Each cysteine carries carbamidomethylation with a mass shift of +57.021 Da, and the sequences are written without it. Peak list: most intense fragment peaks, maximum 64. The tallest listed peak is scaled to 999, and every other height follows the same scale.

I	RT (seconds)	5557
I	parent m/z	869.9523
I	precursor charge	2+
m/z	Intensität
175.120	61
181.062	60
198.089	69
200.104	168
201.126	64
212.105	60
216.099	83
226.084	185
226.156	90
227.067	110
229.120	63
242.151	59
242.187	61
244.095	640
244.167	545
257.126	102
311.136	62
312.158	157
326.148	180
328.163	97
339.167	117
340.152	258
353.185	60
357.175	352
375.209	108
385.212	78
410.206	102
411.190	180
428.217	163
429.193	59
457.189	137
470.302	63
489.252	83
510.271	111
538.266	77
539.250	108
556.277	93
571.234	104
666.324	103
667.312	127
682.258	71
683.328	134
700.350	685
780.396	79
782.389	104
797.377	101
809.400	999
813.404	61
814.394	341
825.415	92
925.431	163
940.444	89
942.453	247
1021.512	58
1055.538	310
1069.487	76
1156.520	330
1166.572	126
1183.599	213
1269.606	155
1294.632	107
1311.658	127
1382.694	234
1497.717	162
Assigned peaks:
- 1156.520: y10
- 1382.694: y12
- 1497.717: y13
- 1269.606: y11
- 683.328: y12-NH3++
- 510.271: y4
- 825.415: y7
- 940.444: y8
- 1069.487: y9
- 470.302: b4
- 242.187: b2
- 175.120: y1
- 813.404: y14++
ID: IKDLLSEDSLDSFTR [high, 99%]
PTMs: none; Share of listed intensity explained: 16%; Bond coverage: 10 of 14; Precursor neutral mass: 1737.890 Da; Residues whose order the peaks leave open: S9-D11, S12-T14

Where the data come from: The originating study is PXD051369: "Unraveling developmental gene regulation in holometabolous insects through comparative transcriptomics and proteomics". Sample species: Bombyx mori. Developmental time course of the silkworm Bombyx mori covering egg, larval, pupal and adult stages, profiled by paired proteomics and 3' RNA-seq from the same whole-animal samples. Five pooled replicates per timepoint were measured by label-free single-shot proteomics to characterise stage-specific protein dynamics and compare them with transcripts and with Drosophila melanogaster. Conditions of this sample: material: whole animal; time: egg, freshly laid (white); stage: egg. The protein sample was treated with trypsin for digestion. Data were collected with HCD fragmentation on Orbitrap Exploris 480.